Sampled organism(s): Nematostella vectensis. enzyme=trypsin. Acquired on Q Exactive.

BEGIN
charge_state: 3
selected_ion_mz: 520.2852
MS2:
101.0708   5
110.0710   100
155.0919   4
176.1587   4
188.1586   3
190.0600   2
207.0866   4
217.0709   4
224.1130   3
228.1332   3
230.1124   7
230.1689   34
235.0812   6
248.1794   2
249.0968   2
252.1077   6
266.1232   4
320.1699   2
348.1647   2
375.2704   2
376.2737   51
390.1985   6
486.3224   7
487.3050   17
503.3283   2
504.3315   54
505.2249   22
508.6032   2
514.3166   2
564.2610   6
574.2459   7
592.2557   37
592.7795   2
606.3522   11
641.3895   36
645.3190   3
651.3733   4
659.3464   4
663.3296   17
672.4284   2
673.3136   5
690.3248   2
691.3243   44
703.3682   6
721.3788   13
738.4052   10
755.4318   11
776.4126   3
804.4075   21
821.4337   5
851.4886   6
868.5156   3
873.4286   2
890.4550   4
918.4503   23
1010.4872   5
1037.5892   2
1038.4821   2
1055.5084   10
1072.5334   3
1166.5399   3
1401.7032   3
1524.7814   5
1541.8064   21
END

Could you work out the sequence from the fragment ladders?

The 3+ precursor ion, m/z 520.2852, has neutral mass 1557.834 Da.

In the y series, reading runs from the C-terminus and begins at water plus a proton (19.018):
y1 376.2737: +357.2559 = K(+229.16)
y2 504.3315: +128.0578 = Q
y3 641.3895: +137.0580 = H
y4 755.4318: +114.0423 = N
y5 868.5156: +113.0838 = L/I
From the last y ion up to MH+: 690.33 = residues not identified by this step

b ions in order from the N-terminus, measured from a proton (1.007):
b1 390.1985: +389.1912 = C(+57.02) with the terminal +229.16
b2 505.2249: +115.0264 = D
b3 592.2557: +87.0308 = S
b4 691.3243: +99.0686 = V
b5 804.4075: +113.0832 = L/I
b6 918.4503: +114.0428 = N
b7 1055.5084: +137.0581 = H
What is left from the last b ion to MH+ less water: 485.32 = a gap consistent with K(+229.16) + Q

Record: peptide (tmt)-C(cam)DSVLNHQK(tmt), matched; mass 1557.834 Da, calculated. The masses do not tell L from I, so that choice is not read from the ladders.

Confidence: high
Annotation: immonium Q at 101.0708, immonium H at 110.0710, int(NH-CO) at 224.1130, int(LN) at 228.1332, whole tag at 230.1689, int(NH) at 252.1077, int(HQ) at 266.1232, y1 at 376.2737, b1 at 390.1985, y2-H2O at 486.3224, y2-NH3 at 487.3050, y2 at 504.3315, b2 at 505.2249, a3 at 564.2610, b3-H2O at 574.2459, b3 at 592.2557, y3 at 641.3895, a4 at 663.3296, b4-H2O at 673.3136, b4 at 691.3243, y4-NH3 at 738.4052, y4 at 755.4318, a5 at 776.4126, b5 at 804.4075, y5-NH3 at 851.4886, y5 at 868.5156, a6 at 890.4550, b6 at 918.4503, y7-NH3 at 1037.5892, b7-NH3 at 1038.4821, b7 at 1055.5084, b8-NH3 at 1166.5399